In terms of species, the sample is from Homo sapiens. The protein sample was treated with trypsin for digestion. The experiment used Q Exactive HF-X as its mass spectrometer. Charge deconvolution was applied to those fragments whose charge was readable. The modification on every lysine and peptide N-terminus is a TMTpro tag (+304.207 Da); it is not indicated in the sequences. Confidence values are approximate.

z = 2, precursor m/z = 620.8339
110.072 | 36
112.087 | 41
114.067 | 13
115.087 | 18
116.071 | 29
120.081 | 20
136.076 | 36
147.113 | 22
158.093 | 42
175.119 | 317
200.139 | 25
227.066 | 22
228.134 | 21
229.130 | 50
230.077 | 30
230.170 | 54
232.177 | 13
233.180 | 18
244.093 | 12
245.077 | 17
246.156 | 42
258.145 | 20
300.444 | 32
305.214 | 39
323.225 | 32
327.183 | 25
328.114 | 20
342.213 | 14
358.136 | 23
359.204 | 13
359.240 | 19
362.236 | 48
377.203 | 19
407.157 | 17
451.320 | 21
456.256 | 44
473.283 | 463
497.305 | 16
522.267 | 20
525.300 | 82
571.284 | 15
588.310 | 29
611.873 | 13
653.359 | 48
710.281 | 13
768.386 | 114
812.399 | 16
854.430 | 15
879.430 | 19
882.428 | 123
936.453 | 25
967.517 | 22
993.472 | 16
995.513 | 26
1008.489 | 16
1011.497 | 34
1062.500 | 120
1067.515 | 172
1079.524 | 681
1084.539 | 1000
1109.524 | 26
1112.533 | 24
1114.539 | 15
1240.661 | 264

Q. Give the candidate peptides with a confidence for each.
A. GYQDNIAR
Reliability: secure

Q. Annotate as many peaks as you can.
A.
112.087,imm(R-NH3)
136.076,imm(Y)
158.093,y1-NH3
175.119,y1
229.130,y2-NH3
246.156,y2
305.214,tag ion
342.213,y3-NH3
358.136,internal QDN
359.240,y3
362.236,b1
407.157,internal YQD
456.256,y4-NH3
473.283,y4
497.305,a2
525.300,b2
571.284,y5-NH3
588.310,y5
653.359,b3
768.386,b4
854.430,a5
879.430,y7
882.428,b5
967.517,a6
995.513,b6
1240.661,parent

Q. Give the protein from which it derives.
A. Desmin (DES, P17661), residues 362 to 369.

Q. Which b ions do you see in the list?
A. b1, b2, b3, b4, b5 and b6.

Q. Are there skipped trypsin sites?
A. There are none.